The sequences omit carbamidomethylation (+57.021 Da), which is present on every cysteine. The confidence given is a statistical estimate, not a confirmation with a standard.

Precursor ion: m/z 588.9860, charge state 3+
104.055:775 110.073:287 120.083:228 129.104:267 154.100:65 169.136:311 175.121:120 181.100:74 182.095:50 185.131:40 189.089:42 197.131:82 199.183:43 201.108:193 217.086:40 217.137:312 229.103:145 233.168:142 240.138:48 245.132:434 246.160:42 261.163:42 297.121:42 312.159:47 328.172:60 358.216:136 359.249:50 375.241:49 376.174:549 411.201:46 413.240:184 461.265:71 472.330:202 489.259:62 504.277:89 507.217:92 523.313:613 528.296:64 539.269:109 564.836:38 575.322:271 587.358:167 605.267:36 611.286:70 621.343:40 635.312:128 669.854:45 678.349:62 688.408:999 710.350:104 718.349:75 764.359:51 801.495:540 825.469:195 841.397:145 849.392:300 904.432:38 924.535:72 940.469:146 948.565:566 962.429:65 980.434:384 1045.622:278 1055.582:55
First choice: QAD(-h2o)LNSVMVHLAESLR
Match confidence: 0.75
Other candidates: another sequence or form (prob. 0.25)
Observed mass: 1763.936 Da
Fragment assignments:
ion	m/z
y1 +R	175.121
y3 +SL	375.241
y4 +E	504.277
y5 +A	575.322
y6 +L	688.408
y7 +H	825.469
y7²⁺	413.240
y8 +V	924.535
y9 +M	1055.582
y9²⁺	528.296
y11²⁺ +SV	621.343
b3 +QAD(-h2o)	297.121
b6 +LNS	611.286
b7 +V	710.350
b8 +M	841.397
b9 +V	940.469
b10²⁺ +H	539.269
y3-NH3	358.216
y12-NH3²⁺	669.854
b2-H2O	182.095
Imm-M	104.055
Imm-H	110.073

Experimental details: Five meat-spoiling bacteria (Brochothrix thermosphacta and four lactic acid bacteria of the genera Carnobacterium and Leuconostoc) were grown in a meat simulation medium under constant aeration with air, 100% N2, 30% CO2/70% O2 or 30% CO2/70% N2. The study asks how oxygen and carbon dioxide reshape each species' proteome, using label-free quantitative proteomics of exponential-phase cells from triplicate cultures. Conditions of this sample: material: bacterial cells; medium: meat simulation medium; time: exponential growth phase. Protease used: trypsin. Recorded with HCD fragmentation (instrument: Q Exactive HF-X).